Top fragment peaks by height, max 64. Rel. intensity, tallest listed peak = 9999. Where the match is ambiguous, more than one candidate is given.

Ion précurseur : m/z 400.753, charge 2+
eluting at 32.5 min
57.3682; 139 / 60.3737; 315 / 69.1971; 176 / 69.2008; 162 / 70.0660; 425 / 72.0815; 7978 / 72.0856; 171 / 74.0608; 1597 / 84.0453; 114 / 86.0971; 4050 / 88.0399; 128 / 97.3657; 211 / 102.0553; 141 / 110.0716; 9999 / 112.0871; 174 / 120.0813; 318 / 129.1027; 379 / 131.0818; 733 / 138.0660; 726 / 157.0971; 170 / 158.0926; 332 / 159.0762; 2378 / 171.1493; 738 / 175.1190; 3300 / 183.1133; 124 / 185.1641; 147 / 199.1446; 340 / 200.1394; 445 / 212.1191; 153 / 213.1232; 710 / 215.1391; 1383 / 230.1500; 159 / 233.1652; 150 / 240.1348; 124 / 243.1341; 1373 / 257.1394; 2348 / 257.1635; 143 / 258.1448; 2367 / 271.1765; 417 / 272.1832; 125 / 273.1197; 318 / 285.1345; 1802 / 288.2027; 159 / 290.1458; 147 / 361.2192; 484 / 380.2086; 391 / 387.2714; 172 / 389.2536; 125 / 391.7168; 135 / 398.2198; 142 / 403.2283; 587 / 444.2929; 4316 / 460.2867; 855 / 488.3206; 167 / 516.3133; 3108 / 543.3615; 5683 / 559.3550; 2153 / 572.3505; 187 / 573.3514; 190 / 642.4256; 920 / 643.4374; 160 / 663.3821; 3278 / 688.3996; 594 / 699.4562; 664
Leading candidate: TGVVGVIR
Chance of being right: 0.98
PTMs: none
Chemical formula: C35H65N11O10
Calculated monoisotopic mass: 799.4916 Da
Matched intensity: 52%
Cleavages seen: 7 of 7
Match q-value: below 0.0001
Residues whose order the peaks leave open: none
Peak annotations: 175.1190 is y1, 288.2027 is y2, 387.2714 is y3, 444.2929 is y4, 543.3615 is y5, 272.1832 is y5^2, 642.4256 is y6, 699.4562 is y7, 159.0762 is b2, 258.1448 is b3, 158.0926 is y1-NH3, 271.1765 is y2-NH3, 240.1348 is b3-H2O, 74.0608 is a1, 131.0818 is a2, 230.1500 is a3, 129.1027 is int GV-CO, 157.0971 is int GV, 171.1493 is int VV-CO, 199.1446 is int VV, 72.0815 is immonium V, 86.0971 is immonium L/I, 112.0871 is immonium R-NH3
Looks chimeric with: LEVVSVR/2 at m/z 401.24, with 243.1341 is b2, 361.2192 is y3, 460.2867 is y4, 559.3550 is y5, 688.3996 is y6

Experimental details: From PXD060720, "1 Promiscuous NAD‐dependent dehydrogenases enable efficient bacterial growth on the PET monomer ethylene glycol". Taxonomy: Paracoccus denitrificans SD1. enzyme=trypsin. Fragmentation was carried out by HCD, with Orbitrap Exploris 480 as the instrument.